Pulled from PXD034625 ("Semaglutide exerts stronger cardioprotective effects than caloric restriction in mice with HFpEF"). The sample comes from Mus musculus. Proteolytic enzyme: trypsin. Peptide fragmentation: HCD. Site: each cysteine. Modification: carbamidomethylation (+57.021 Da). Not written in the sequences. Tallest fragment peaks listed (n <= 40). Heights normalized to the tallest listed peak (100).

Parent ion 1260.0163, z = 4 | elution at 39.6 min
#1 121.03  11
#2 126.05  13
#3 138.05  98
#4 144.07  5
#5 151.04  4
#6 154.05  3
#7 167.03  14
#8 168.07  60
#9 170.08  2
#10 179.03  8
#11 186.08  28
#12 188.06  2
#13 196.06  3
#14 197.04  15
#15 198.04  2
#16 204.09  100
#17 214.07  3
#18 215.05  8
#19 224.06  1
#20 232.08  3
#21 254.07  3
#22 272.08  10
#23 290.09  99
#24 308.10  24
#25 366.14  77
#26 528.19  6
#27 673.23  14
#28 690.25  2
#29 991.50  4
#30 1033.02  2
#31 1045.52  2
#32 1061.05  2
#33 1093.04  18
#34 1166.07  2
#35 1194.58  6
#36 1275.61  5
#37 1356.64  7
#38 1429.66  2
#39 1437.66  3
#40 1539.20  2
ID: unidentified
Measured neutral mass: 5036.036 Da